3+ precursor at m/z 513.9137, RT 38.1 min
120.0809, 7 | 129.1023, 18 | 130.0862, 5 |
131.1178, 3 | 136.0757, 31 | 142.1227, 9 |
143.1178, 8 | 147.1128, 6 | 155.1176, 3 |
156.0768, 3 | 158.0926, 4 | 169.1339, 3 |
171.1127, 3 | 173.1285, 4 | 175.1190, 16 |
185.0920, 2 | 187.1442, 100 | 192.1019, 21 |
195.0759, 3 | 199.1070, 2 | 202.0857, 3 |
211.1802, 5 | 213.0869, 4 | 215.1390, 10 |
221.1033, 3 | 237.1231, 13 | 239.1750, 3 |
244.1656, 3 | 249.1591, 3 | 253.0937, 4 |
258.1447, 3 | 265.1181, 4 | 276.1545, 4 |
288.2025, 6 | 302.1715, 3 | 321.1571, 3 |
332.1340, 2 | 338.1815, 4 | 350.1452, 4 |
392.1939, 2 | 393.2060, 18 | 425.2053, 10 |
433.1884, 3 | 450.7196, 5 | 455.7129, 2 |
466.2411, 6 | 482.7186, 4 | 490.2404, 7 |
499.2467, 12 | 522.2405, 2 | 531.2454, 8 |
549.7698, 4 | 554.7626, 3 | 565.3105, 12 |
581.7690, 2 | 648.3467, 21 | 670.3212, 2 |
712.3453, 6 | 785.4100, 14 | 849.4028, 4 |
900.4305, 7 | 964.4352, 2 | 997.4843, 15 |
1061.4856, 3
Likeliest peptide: TIYTPDHM[+15.9949]VQYR - 0.99
Modifications: oxidation on M8 | Molecular formula: C68H102N18O21S | Backbone bonds with an ion: 10 of 11 | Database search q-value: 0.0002 | Precursor neutral mass: 1538.719 Da | Order not shown by the fragments: T1-I2
Assigned peaks: [(136.0757, "imm. Y"), (158.0926, "y1-NH3"), (171.1127, "internal-TP-CO"), (175.1190, "y1"), (185.0920, "internal-PD-CO"), (187.1442, "a2"), (199.1070, "internal-TP"), (213.0869, "internal-PD"), (215.1390, "b2"), (237.1231, "internal-YT-CO"), (253.0937, "internal-DH"), (265.1181, "internal-YT"), (321.1571, "y2-NH3"), (338.1815, "y2"), (350.1452, "internal-PDH"), (393.2060, "y6-CH4SO²⁺"), (425.2053, "y6²⁺"), (450.7196, "y7-CH4SO²⁺"), (466.2411, "y3"), (482.7186, "y7²⁺"), (499.2467, "y8-CH4SO²⁺"), (522.2405, "y8-H2O²⁺"), (531.2454, "y8²⁺"), (549.7698, "y9-CH4SO²⁺"), (565.3105, "y4"), (581.7690, "y9²⁺"), (648.3467, "y5-CH4SO"), (712.3453, "y5"), (785.4100, "y6-CH4SO"), (849.4028, "y6"), (900.4305, "y7-CH4SO"), (964.4352, "y7"), (997.4843, "y8-CH4SO"), (1061.4856, "y8")]

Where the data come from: Digestion of the proteins employed trypsin. Acquisition instrument: Q Exactive.